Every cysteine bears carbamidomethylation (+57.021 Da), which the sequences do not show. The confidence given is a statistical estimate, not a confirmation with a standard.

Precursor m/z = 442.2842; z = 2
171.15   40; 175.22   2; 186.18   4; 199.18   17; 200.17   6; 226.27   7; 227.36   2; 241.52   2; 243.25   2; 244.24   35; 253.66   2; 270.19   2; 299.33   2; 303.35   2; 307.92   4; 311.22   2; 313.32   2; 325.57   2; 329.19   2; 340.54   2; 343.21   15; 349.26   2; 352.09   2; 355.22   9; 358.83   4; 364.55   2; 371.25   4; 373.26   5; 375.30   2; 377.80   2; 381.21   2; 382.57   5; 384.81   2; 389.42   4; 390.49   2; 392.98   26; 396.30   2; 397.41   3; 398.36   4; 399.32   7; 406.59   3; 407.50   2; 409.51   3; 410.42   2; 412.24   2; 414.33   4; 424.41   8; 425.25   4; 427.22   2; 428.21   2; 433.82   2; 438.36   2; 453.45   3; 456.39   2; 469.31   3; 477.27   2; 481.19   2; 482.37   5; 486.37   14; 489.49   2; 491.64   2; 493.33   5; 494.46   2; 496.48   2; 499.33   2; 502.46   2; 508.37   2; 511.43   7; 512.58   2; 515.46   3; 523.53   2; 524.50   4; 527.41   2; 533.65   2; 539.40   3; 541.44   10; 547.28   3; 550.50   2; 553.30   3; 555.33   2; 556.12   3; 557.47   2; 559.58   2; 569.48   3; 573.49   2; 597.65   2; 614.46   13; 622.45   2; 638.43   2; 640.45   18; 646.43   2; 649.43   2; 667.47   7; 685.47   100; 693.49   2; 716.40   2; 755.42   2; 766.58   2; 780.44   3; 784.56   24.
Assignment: VVAKIEPK
Confidence: 0.99
Modified residues: none | Calculated monoisotopic mass: 882.5539 Da | Share of listed intensity explained: 61% | Cleavages seen: 6 of 7 | Source protein: Junctophilin (JPH2, A0A6J0SFH7) | Location: 691-698
Annotated peaks: a2 171.15 | b2 199.18 | y2 244.24 | b3 270.19 | y6^2 343.21 | y3-H2O 355.22 | y3 373.26 | y7^2 392.98 | b4 398.36 | y4-NH3 469.31 | y4 486.37 | b5 511.43 | b5 M+1 512.58 | y5 614.46 | b6 640.45 | y6-H2O 667.47 | y6 685.47 | y7-H2O 766.58 | y7 784.56

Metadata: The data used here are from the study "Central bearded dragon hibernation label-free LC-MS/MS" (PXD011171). The sample material stems from Pogona vitticeps. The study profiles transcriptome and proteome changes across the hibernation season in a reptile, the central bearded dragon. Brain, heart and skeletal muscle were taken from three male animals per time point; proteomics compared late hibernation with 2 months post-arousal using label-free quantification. The digesting enzyme was trypsin. Data acquired on Orbitrap Fusion Lumos. Expect fragment mass errors of up to 0.5 m/z.